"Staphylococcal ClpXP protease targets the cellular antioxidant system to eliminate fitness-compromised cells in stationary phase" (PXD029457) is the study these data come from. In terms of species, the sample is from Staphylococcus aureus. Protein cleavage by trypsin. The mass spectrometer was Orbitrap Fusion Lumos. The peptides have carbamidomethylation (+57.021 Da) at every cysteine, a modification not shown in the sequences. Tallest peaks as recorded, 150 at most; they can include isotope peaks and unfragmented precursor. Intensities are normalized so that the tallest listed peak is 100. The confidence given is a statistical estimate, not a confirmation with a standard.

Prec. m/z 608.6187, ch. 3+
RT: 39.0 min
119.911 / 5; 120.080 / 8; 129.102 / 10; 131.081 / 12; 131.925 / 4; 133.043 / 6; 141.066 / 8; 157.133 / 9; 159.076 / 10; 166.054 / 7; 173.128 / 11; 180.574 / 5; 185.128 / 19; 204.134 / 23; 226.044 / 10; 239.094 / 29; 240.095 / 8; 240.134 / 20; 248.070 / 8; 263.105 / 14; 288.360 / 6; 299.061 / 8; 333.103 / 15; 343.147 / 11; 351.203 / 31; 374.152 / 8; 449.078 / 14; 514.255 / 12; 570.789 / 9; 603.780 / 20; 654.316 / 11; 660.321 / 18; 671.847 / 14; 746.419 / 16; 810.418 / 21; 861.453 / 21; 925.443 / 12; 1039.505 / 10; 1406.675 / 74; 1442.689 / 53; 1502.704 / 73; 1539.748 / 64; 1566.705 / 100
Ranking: {"GTVCSLGSHDGVGM[Oxidation]VFGK": "99%"}
Chemical formula: C76H122N22O26S2
Matched intensity: 56%
Source protein: Type II NADH:quinone oxidoreductase (SAV0941, Q99VE0)
Residues: 351-368
Species: Staphylococcus aureus
Fragment ions: 1566.71 y15; 1406.68 y14; 1502.70 y15-CH4SO; 351.20 y3; 204.13 y2; 810.42 y8; 240.13 b3-H2O; 603.78 y12^2; 660.32 y13^2; 746.42 y8-CH4SO; 925.44 y9; 131.08 a2; 159.08 b2; 129.10 y1-H2O; 120.08 imm. F; 248.07 CS internal; 141.07 b2-H2O; 133.04 imm. C(cam)